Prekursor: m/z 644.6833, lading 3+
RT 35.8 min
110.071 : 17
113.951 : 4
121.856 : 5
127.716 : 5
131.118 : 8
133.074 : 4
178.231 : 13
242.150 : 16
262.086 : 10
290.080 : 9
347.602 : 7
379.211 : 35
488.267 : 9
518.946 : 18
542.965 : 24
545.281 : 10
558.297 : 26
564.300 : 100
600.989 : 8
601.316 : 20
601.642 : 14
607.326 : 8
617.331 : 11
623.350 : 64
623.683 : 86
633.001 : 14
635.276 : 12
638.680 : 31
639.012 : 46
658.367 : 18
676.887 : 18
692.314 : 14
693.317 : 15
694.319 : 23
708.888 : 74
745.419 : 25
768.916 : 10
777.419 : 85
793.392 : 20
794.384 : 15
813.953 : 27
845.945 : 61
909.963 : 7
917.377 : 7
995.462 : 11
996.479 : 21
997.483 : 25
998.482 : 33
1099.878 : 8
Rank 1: IQHHTLLASPVRAEM(+15.99)GR, probability 90%
Modified residues: oxidation on M15; Monoisotopic mass: 1931.0159 Da; Matched intensity: 59%; Protein: Alpha-2-macroglobulin (A2M, Q7SIH1); Species: Bos taurus; Measured neutral mass: 1931.028 Da
Ion assignments:
ion	m/z
imm(H)	110.071
b2	242.150
b3	379.211
y10++	545.281
y15+++	564.300
p-CH4SO+++	623.350
p-CH4SO+++ 13C	623.683
p-H2O+++	638.680
p-NH3+++	639.012
y12++	658.367
y13-CH4SO++	676.887
y13++	708.888
b14-NH3++	768.916
b14++	777.419
y15++	845.945
y16++	909.963

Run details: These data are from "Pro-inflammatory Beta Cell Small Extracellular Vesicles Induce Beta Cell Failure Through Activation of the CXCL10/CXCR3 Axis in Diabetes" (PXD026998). The sample comes from Mus musculus. Sample details: strain: MIN6; material: small extracellular vesicles from beta cells; treatment: pro-inflammatory cytokines. Cleaved with trypsin. Instrument: Orbitrap Fusion Lumos; fragmentation: HCD.